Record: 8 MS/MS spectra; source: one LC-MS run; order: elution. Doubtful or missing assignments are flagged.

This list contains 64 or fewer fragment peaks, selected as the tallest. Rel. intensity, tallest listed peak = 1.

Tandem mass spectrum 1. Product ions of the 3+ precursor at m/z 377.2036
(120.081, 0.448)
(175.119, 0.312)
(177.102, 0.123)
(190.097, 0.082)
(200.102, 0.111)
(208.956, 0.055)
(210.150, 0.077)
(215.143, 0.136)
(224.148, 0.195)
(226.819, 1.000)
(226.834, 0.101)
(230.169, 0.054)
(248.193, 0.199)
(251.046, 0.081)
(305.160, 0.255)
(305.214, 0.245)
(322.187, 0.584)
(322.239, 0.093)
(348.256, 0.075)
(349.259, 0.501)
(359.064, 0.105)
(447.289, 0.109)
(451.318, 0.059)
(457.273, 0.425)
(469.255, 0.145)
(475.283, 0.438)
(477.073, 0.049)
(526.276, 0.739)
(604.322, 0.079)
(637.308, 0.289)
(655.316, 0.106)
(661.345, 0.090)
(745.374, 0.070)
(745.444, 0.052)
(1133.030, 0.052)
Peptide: [TMTpro]-T[Dehydrated]SEGFFR
Certainty: low, 50%
Next best: [TMTpro]-TS[Dehydrated]EGFFR [low, 40%]
Peaks accounted for, assuming the first: [(175.119, "y1"), (322.187, "y2"), (469.255, "y3"), (526.276, "y4"), (655.316, "y5"), (475.283, "b2"), (604.322, "b3"), (661.345, "b4"), (305.160, "y2-NH3"), (637.308, "y5-H2O"), (457.273, "b2-H2O"), (447.289, "a2"), (120.081, "immonium F"), (305.214, "tag ion")]

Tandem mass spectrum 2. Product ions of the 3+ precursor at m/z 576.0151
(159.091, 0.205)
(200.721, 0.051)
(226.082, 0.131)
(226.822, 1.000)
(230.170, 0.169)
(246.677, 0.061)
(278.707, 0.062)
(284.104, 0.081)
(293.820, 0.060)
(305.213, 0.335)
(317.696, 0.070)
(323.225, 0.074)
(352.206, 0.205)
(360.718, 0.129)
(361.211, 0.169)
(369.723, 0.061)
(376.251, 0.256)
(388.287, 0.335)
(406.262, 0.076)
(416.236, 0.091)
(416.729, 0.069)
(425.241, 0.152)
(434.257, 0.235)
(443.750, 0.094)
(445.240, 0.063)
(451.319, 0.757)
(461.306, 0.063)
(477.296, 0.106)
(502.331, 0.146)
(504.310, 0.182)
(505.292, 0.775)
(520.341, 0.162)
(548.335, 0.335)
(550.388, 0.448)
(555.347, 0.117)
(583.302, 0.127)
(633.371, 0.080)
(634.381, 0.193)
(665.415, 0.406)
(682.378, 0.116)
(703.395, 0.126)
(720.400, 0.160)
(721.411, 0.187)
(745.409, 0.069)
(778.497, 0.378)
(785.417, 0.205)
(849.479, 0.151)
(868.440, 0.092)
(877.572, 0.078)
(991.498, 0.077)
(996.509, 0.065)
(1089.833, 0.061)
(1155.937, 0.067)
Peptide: K[TMTpro]SNSQVIDVK[TMTpro]
Certainty: fairly high, 90%
Next best: [TMTpro]-KSNSQVIDVK[TMTpro] [very low, 5%]
Peaks accounted for, assuming the first: [(451.319, "y1"), (550.388, "y2"), (665.415, "y3"), (778.497, "y4"), (877.572, "y5"), (520.341, "b2"), (634.381, "b3"), (317.696, "b3 2+"), (721.411, "b4"), (361.211, "b4 2+"), (849.479, "b5"), (425.241, "b5 2+"), (502.331, "b2-H2O"), (352.206, "b4-H2O 2+"), (416.236, "b5-H2O 2+"), (416.729, "b5-NH3 2+"), (305.213, "tag ion")]

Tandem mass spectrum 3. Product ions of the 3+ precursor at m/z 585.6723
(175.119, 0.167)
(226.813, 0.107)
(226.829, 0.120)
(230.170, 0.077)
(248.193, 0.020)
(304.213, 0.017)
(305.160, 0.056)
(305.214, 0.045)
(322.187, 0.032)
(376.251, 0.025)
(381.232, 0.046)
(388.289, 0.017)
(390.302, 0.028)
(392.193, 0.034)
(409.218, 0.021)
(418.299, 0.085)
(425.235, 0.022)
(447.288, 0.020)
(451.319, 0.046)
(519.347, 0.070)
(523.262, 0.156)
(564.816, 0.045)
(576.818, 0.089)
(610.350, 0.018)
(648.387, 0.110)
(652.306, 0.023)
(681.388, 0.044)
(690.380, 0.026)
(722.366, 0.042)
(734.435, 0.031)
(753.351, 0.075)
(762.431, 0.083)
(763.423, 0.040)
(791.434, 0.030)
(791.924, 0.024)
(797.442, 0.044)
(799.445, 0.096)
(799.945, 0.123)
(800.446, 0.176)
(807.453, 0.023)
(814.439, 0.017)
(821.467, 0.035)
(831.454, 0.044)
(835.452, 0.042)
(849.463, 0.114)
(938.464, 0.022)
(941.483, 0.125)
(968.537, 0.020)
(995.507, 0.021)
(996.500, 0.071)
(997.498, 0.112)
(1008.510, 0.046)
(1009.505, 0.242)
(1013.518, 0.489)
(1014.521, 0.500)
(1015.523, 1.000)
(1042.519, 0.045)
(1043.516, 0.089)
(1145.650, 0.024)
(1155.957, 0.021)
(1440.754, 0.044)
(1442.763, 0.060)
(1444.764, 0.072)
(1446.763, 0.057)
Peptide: [TMTpro]-AAYAVVDD[Dehydrated]GK[TMTpro]R
Certainty: very low, 30%
Next best: [TMTpro]-AAYAVVD[Dehydrated]DGK[TMTpro]R [very low, 10%]
Peaks accounted for, assuming the first: [(175.119, "y1"), (304.213, "y2 2+"), (381.232, "y4 2+"), (1145.650, "y8"), (690.380, "y10 2+"), (376.251, "b1"), (447.288, "b2"), (610.350, "b3"), (681.388, "b4"), (564.816, "y8-NH3 2+"), (305.214, "tag ion")]

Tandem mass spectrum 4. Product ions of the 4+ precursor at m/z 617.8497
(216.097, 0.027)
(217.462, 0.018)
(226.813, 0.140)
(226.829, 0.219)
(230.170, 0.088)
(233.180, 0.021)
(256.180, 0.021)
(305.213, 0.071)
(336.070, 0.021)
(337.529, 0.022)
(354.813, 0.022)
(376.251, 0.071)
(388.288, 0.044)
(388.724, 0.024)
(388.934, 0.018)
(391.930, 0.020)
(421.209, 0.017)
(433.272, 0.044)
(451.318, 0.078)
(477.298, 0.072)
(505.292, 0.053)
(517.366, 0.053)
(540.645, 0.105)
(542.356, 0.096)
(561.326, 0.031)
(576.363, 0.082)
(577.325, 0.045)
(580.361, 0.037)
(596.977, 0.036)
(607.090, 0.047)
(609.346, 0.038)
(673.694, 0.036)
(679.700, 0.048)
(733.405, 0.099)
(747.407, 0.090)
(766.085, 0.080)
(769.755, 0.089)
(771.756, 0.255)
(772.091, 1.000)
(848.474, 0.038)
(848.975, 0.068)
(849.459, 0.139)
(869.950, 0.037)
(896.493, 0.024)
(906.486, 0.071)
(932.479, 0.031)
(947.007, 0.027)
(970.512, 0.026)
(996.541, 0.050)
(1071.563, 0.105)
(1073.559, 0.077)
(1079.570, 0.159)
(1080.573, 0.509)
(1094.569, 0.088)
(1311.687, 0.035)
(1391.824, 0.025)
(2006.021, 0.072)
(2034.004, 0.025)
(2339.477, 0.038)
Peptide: [TMTpro]-ATVTGDGLSQEAK[TMTpro]EK[TMTpro] and a sodium ion in place of a proton (+21.982 Da), position not fixed by the fragments
Certainty: fairly high, 90%
Peaks accounted for: [(451.318, "y1"), (580.361, "y2"), (542.356, "y4 2+"), (540.645, "y9 3+"), (896.493, "y11 2+"), (947.007, "y12 2+"), (996.541, "y13 2+"), (376.251, "b1"), (477.298, "b2"), (576.363, "b3"), (849.459, "b6"), (906.486, "b7"), (609.346, "y5-NH3 2+"), (305.213, "tag ion")]

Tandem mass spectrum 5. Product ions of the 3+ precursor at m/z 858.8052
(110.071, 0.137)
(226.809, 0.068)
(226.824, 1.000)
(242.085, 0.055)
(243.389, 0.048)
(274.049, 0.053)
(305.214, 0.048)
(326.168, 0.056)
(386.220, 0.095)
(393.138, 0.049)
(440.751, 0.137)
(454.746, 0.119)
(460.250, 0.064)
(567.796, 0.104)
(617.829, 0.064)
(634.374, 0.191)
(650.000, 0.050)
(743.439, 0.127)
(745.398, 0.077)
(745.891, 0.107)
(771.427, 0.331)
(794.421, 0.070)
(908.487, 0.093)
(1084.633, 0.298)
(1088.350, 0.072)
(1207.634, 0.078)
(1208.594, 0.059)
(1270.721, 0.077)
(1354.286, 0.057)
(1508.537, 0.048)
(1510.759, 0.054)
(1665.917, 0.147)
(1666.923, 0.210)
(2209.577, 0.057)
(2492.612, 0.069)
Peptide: [TMTpro]-TVEHHPEVAGQPILLTSPTSR via the M+1 peak
Certainty: fairly high, 90%
Peaks accounted for: [(460.250, "y4"), (1084.633, "y10"), (1665.917, "y16"), (634.374, "b3"), (771.427, "b4"), (386.220, "b4 2+"), (908.487, "b5"), (454.746, "b5 2+"), (567.796, "b7 2+"), (745.398, "b11 2+"), (743.439, "a4"), (326.168, "PEV internal"), (110.071, "immonium H"), (305.214, "tag ion"), (1666.923, "y16 isotope")]

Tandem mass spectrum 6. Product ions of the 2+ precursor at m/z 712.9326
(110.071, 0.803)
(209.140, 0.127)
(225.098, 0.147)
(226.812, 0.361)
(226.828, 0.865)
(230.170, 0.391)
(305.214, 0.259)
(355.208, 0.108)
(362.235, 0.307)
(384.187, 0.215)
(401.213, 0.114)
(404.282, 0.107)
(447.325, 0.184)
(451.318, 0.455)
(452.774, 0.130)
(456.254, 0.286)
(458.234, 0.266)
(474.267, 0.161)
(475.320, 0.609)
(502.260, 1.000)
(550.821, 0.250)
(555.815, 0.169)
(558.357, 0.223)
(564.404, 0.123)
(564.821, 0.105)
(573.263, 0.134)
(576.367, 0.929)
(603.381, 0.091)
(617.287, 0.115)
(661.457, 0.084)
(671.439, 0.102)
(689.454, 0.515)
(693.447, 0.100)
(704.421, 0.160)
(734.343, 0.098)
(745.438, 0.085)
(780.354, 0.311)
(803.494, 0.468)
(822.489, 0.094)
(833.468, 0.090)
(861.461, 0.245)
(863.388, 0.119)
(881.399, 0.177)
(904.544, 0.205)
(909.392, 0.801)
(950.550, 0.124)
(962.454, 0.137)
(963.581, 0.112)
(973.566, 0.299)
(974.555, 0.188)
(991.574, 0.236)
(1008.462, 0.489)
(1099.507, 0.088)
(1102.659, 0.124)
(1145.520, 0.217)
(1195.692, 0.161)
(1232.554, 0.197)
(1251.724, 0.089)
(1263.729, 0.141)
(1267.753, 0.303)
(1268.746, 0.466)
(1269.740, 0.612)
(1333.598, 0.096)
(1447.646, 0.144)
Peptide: [TMTpro]-GIQEQ[Deamidated]LK[TMTpro]
Certainty: high, 99%
Peaks accounted for: [(451.318, "y1"), (564.404, "y2"), (693.447, "y3"), (822.489, "y4"), (950.550, "y5"), (362.235, "b1"), (475.320, "b2"), (603.381, "b3"), (861.461, "b5"), (974.555, "b6"), (447.325, "a2"), (833.468, "a5"), (704.421, "precursor-NH3 2+"), (305.214, "tag ion")]

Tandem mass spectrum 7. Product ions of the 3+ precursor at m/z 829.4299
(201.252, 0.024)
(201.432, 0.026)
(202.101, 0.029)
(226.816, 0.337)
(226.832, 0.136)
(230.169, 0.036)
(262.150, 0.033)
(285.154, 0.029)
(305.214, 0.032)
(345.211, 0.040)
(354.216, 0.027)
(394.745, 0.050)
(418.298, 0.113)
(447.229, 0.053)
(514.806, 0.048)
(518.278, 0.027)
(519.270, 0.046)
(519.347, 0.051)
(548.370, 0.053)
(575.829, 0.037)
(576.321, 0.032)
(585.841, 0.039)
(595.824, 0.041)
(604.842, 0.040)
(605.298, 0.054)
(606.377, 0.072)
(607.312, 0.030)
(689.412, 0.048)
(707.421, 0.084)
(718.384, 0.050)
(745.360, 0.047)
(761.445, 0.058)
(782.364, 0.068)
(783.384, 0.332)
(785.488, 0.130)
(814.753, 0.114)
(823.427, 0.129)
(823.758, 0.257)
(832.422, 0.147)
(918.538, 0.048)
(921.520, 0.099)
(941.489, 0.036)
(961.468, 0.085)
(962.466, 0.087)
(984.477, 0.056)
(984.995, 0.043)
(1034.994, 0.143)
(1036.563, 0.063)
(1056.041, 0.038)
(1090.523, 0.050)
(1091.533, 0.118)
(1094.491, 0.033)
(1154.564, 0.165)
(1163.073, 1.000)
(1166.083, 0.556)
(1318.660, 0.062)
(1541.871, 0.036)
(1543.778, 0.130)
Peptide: [TMTpro]-LTSTVDNLGVAQENLSAANSR with a sodium ion in place of a proton (+21.982 Da); the site is not settled
Certainty: fairly high, 90%
Peaks accounted for: [(262.150, "y2"), (447.229, "y4"), (605.298, "y6"), (718.384, "y7"), (832.422, "y8"), (783.384, "y15 2+"), (984.477, "y19 2+"), (1034.994, "y20 2+"), (418.298, "b1"), (519.347, "b2"), (606.377, "b3"), (707.421, "b4"), (921.520, "b6"), (1094.491, "y10-NH3"), (689.412, "b4-H2O"), (823.427, "precursor-H2O 3+"), (823.758, "precursor-NH3 3+"), (285.154, "NLG internal"), (305.214, "tag ion")]

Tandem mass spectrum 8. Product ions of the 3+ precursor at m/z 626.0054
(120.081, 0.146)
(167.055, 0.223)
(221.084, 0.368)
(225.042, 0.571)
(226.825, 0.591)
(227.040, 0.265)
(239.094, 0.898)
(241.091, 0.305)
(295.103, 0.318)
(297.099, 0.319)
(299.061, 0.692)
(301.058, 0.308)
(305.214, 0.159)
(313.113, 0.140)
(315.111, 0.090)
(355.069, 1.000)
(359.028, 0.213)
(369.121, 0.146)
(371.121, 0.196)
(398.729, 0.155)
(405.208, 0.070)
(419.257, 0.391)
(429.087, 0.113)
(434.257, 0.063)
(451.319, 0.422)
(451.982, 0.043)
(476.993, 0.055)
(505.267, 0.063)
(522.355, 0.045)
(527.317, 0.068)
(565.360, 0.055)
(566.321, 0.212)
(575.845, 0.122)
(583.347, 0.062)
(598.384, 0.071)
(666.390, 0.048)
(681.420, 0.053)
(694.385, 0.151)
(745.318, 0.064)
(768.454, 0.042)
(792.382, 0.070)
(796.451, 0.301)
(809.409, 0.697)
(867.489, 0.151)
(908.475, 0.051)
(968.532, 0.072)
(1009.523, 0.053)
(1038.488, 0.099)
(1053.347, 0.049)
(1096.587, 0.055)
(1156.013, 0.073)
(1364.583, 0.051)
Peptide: [TMTpro]-NFQDVTADT[Dehydrated]FK[TMTpro]
Certainty: medium, 70%
Next best: [TMTpro]-NFQDVTAD[Dehydrated]TFK[TMTpro] [very low, 15%]
Peaks accounted for, assuming the first: [(451.319, "y1"), (598.384, "y2"), (681.420, "y3"), (796.451, "y4"), (398.729, "y4 2+"), (867.489, "y5"), (968.532, "y6"), (419.257, "b1"), (566.321, "b2"), (694.385, "b3"), (809.409, "b4"), (908.475, "b5"), (1009.523, "b6"), (792.382, "b4-NH3"), (666.390, "a3"), (120.081, "immonium F"), (305.214, "tag ion")]

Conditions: Proteins were digested with trypsin. Acquired on Orbitrap Fusion Lumos.